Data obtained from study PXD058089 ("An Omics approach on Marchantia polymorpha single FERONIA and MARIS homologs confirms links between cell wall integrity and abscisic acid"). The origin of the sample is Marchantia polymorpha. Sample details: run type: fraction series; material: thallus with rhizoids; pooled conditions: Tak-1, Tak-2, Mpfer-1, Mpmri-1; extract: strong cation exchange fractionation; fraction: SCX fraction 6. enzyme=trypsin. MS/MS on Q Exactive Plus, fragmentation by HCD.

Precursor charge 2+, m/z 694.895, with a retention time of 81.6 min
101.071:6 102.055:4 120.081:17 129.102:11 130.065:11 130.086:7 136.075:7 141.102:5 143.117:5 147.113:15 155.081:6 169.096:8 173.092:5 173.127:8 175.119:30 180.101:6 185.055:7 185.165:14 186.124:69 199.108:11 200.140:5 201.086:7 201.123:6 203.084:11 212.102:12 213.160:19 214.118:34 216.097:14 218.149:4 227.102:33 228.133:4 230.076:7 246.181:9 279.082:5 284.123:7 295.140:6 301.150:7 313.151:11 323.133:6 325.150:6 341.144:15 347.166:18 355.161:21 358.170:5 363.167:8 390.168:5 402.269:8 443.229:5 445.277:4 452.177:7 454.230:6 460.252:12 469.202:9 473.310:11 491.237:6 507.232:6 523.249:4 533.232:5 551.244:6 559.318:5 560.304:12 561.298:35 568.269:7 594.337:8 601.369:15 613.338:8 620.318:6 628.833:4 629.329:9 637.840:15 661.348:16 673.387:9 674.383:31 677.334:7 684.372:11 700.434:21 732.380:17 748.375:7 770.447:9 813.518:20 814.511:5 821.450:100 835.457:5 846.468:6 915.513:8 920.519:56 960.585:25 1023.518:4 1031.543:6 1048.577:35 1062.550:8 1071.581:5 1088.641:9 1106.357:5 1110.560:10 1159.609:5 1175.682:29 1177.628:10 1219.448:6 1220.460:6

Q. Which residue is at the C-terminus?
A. Lysine, symbol K.

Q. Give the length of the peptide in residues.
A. It contains 13 residues.

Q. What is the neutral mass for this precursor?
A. 1387.775 Da, found by subtracting 1.00728 from the m/z and multiplying the difference by 2.

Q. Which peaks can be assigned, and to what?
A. 147.113 [y1]; 246.181 [y2]; 402.269 [y4]; 473.310 [y5]; 601.369 [y6]; 700.434 [y7]; 813.518 [y8]; 960.585 [y9]; 1088.641 [y10]; 1175.682 [y11]; 214.118 [b2]; 301.150 [b3]; 129.102 [y1-18]; 130.086 [y1-17]; 284.123 [b3-17]; 186.124 [a2]; 228.133 [int(AGV)]; 363.167 [int(SQF)]; 101.071 [Imm-Q]; 120.081 [Imm-F]

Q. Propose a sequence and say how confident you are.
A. NVSQFLVQAGVVK 0.99
Apparently also in the isolation window: GGPEQVFLTIGDR, charge 2, m/z 694.86; its peaks: 175.119 [y1]; 212.102 [b3]; 341.144 [b4]; 347.166 [y3]; 460.252 [y4]; 469.202 [b5]; 561.298 [y5]; 568.269 [b6]; 674.383 [y6]; 821.450 [y7]; 920.519 [y8]; 1048.577 [y9]